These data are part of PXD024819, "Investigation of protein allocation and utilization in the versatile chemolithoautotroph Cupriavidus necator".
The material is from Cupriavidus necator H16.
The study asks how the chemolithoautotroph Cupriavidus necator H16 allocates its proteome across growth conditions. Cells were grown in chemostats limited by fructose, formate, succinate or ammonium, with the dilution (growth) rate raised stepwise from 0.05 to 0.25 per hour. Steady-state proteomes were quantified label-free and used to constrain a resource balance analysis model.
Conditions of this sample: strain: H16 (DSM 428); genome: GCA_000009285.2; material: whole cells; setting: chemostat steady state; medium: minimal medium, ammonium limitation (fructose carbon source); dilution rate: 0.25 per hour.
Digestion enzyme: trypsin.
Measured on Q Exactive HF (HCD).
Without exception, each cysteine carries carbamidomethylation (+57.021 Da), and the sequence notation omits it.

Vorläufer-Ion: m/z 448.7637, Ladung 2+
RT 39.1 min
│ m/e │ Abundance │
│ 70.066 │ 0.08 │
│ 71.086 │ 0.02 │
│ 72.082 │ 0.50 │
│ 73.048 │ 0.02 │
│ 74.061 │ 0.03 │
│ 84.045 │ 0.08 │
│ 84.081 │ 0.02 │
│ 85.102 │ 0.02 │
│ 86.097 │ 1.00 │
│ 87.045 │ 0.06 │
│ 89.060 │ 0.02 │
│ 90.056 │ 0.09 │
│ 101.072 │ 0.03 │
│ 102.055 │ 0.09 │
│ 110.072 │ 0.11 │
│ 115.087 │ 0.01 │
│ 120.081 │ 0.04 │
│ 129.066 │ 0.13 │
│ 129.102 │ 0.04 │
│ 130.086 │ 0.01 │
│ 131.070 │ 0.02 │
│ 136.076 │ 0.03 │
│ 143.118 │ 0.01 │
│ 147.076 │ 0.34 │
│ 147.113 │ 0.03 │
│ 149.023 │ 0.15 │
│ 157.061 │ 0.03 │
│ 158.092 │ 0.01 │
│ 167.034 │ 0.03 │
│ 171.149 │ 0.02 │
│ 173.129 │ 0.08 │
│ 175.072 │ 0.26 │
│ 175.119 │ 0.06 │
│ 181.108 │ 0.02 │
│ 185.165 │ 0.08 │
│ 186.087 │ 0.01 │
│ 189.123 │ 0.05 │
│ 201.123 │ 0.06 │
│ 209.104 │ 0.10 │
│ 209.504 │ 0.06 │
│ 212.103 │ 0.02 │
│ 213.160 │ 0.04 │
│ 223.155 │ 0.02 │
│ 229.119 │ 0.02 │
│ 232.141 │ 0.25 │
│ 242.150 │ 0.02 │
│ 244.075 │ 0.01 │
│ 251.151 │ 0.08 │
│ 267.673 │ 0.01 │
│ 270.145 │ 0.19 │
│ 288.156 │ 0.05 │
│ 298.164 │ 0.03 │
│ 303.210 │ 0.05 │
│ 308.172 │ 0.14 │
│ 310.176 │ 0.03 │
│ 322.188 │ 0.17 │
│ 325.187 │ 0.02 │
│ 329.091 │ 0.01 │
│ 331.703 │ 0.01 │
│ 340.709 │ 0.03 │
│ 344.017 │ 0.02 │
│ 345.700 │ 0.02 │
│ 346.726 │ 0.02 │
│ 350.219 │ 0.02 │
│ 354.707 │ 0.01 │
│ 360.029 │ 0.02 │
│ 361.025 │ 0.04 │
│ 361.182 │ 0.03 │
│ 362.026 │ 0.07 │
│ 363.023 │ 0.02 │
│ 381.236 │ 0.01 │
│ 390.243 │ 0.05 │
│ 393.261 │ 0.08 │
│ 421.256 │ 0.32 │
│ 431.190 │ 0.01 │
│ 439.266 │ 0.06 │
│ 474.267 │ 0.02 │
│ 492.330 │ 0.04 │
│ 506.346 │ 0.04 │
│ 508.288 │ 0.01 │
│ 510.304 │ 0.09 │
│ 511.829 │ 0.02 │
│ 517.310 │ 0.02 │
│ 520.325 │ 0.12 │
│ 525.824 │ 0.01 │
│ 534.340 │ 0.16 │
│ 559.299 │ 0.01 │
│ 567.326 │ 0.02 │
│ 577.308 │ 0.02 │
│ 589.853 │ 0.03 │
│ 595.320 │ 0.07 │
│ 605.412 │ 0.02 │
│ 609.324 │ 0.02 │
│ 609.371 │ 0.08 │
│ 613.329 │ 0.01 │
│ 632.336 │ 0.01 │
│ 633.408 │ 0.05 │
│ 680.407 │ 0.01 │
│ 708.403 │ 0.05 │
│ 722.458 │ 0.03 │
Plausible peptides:
1. SSLVAHLVA 99%
Mods: none
Calculated monoisotopic mass: 895.5127 Da
Precursor error: +0.1 ppm
From protein: DNA-binding protein (H16_B1248, Q0K1T6)
Residues: 58-66
Cleavage: one end was not made by the enzyme
Order taken from the database: none
Peak assignments: 72.08 Imm-V | 86.10 Imm-L/I | 90.06 y1 | 110.07 Imm-H | 147.08 a2 | 157.06 b2-18 | 173.13 internal-SL-28 | 175.07 b2 | 181.11 internal-AH-28 | 185.17 internal-LV-28 | 189.12 y2 | 201.12 internal-SL | 209.10 internal-AH | 213.16 internal-LV | 223.16 internal-HL-28 | 251.15 internal-HL | 270.15 b3-18 | 288.16 b3 | 298.16 b6(2+) | 308.17 internal-VAH | 322.19 internal-AHL | 345.70 b7-18(2+) | 350.22 internal-HLV | 354.71 b7(2+) | 421.26 y4-18 | 439.27 y4 | 510.30 y5 | 567.33 a6 | 577.31 b6-18 | 595.32 b6 | 609.37 y6 | 680.41 a7 | 708.40 b7 | 722.46 y7